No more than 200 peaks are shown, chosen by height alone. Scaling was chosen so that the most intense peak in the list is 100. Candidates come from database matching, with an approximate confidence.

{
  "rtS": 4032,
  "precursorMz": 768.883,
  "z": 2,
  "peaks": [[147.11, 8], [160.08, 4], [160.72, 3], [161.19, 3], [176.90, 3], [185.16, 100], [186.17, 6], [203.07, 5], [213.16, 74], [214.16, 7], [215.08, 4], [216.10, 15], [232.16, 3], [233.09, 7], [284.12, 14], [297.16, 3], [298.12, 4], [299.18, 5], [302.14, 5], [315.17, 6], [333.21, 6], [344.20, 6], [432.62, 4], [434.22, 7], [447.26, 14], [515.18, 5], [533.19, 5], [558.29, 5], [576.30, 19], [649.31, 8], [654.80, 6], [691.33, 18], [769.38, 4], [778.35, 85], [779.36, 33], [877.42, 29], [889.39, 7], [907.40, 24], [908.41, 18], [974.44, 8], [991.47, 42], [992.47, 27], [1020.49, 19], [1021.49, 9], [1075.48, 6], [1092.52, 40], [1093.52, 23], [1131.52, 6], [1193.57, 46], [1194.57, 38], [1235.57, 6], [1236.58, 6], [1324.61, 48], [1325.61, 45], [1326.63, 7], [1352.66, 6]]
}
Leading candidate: VIMTTNVSDENSVK
Match confidence: 0.99
Molecular formula: C63H109N17O25S | Theoretical neutral mass: 1535.7501 Da | Matched intensity: 83% | Bond coverage: 11 of 13 | Protein match: Response regulator (B9G79_02310, A0A1Z3N4T7) | Species: Bdellovibrio bacteriovorus
Labelled peaks: 147.11 is y(1) | 185.16 is a(2) | 186.17 is a(2)+i | 203.07 is int SD | 213.16 is b(2) | 214.16 is b(2)+i | 215.08 is int MT-H2O | 216.10 is int TN | 233.09 is int MT | 284.12 is int VSD-H2O | 297.16 is int TNV-H2O | 302.14 is int VSD | 315.17 is int TNV | 333.21 is y(3) | 344.20 is b(3) | 447.26 is y(4) | 558.29 is y(5)-H2O | 576.30 is y(5) | 691.33 is y(6) | 778.35 is y(7) | 779.36 is y(7)+i | 877.42 is y(8) | 974.44 is y(9)-NH3 | 991.47 is y(9) | 992.47 is y(9)+i | 1075.48 is y(10)-NH3 | 1092.52 is y(10) | 1093.52 is y(10)+i | 1193.57 is y(11) | 1194.57 is y(11)+i | 1324.61 is y(12) | 1325.61 is y(12)+i | 1326.63 is y(12)+2i

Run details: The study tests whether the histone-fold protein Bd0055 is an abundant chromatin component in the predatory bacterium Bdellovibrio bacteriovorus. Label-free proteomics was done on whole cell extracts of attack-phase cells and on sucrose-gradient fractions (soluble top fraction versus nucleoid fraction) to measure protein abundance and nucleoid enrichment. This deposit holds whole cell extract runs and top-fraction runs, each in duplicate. Conditions of this sample: organism: Bdellovibrio bacteriovorus; material: cells; extract: whole cell extract; method: Q Exactive, HCD, 120 min gradient. Digested with trypsin. Which fragmentation method? HCD.